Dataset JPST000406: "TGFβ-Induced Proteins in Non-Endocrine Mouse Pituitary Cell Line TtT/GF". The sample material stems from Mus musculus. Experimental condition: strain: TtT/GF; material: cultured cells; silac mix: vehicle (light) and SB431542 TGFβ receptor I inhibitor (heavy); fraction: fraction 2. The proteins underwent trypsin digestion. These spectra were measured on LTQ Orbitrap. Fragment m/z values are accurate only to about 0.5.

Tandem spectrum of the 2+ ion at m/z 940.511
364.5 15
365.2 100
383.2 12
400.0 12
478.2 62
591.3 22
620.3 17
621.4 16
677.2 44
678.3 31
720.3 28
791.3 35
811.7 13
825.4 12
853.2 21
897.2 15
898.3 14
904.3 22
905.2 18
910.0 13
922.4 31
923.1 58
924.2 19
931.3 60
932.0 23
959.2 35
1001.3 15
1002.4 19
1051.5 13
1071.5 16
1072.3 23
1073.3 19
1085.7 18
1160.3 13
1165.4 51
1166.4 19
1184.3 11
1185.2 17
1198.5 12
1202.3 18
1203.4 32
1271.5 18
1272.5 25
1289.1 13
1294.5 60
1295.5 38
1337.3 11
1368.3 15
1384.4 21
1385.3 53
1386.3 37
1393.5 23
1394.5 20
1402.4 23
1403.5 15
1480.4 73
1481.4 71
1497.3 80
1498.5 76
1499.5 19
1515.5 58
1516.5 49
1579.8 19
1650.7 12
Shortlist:
1. QTAVSVENFIAELLPDK(+6.02) 0.99
Formula: C78[13C]6H136N20O28; Calculated monoisotopic mass: 1879.0034 Da; Bond coverage: 13 of 16; Organism: Mus musculus
Peak identities:
365.2,y3
383.2,b4-NH3
400.0,b4
478.2,y4
591.3,y5
720.3,y6
791.3,y7
904.3,y8
931.3,parent-H2O++
1051.5,y9
1071.5,b10-H2O
1072.3,b10-NH3
1073.3,b10-NH3 iso1
1160.3,b11
1165.4,y10
1166.4,y10 iso1
1271.5,b12-H2O
1272.5,b12-NH3
1294.5,y11
1295.5,y11 iso1
1393.5,y12
1394.5,y12 iso1
1402.4,b13
1403.5,b13 iso1
1480.4,y13
1481.4,y13 iso1
1515.5,b14
1516.5,b14 iso1
1579.8,y14
1650.7,y15